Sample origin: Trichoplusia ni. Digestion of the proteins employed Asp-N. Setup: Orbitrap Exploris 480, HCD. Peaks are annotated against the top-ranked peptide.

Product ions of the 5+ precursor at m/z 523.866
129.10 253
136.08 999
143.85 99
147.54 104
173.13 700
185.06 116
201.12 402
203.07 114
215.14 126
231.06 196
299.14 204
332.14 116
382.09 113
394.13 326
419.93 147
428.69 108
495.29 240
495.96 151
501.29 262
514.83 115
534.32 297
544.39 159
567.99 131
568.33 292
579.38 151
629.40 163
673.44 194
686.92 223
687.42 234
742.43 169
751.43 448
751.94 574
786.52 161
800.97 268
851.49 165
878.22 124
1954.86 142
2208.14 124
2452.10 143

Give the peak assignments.
136.08 is imm(Y); 173.13 is int. TV-CO; 201.12 is int. TV; 203.07 is a2; 215.14 is int. LT; 231.06 is b2; 394.13 is b3; 419.93 is y10^3+; 501.29 is y12^3+; 514.83 is y8^2+; 534.32 is y13^3+; 544.39 is y4; 567.99 is y14^3+; 629.40 is y10^2+; 673.44 is y5; 686.92 is y11^2+; 687.42 is y11^2+ isotope; 742.43 is y12-H2O^2+; 751.43 is y12^2+; 751.94 is y12^2+ isotope; 786.52 is y6; 800.97 is y13^2+; 851.49 is y14^2+

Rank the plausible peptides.
DDYYEDLTVEDTKEIIEKLKR
Confidence in the match: 0.99

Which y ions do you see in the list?
y4, y5, y6, y8, y10, y11, y12, y13 and y14.